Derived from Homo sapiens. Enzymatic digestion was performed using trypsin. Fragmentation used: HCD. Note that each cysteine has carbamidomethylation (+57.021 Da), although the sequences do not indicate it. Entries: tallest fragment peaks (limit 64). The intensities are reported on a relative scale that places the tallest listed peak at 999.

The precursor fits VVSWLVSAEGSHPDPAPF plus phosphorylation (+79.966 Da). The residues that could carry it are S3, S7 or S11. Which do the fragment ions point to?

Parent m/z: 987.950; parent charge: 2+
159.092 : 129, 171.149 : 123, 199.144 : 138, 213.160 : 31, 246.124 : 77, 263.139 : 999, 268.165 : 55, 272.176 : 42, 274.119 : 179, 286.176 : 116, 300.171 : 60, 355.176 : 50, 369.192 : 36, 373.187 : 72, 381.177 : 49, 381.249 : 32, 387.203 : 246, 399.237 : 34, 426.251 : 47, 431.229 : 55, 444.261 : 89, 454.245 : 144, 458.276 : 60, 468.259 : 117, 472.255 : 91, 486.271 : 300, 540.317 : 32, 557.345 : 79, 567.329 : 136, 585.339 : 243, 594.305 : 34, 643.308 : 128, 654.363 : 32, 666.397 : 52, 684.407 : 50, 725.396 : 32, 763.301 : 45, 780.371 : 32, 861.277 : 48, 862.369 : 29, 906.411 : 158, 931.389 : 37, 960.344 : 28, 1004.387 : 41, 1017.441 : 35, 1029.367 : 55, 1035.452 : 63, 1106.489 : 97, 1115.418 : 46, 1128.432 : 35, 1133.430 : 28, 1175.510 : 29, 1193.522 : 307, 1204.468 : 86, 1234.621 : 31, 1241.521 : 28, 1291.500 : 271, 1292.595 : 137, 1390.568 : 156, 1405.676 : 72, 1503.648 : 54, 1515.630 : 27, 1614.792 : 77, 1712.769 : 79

The modification must be on S11, not on S7, to fit y9 at 1004.387, y10 at 1133.430 and y11 at 1204.468. A modification at S11 accounts for b5 at 585.339, y12 at 1291.500 and y13 at 1390.568, whereas one at S3 does not. The modification resides on S11; written in full, VVSWLVSAEGS(+79.97)HPDPAPF.

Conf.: 99%
Marked peaks:
| m/z | ion |
|---|---|
| 159.092 | imm. W |
| 171.149 | a2 |
| 199.144 | b2 |
| 213.160 | int. LV |
| 246.124 | int. SW-CO |
| 263.139 | y2 |
| 268.165 | b3-H2O |
| 272.176 | int. WL-CO |
| 274.119 | int. SW |
| 286.176 | b3 |
| 300.171 | int. WL |
| 355.176 | int. VSW-H2O |
| 369.192 | int. SWL-H2O |
| 373.187 | int. VSW |
| 381.177 | int. PDPA |
| 387.203 | int. SWL |
| 399.237 | int. WLV |
| 431.229 | y4 |
| 444.261 | a4 |
| 454.245 | b4-H2O |
| 472.255 | b4 |
| 486.271 | int. VSWL |
| 557.345 | a5 |
| 567.329 | b5-H2O |
| 585.339 | b5 |
| 643.308 | y6 |
| 666.397 | b6-H2O |
| 684.407 | b6 |
| 780.371 | y7 |
| 906.411 | y9-H3PO4 |
| 1004.387 | y9 |
| 1035.452 | y10-H3PO4 |
| 1106.489 | y11-H3PO4 |
| 1115.418 | y10-H2O |
| 1133.430 | y10 |
| 1193.522 | y12-H3PO4 |
| 1204.468 | y11 |
| 1234.621 | b12-H3PO4 |
| 1291.500 | y12 |
| 1292.595 | y13-H3PO4 |
| 1390.568 | y13 |
| 1405.676 | y14-H3PO4 |
| 1503.648 | y14 |
| 1614.792 | b16-H3PO4 |
| 1712.769 | b16 |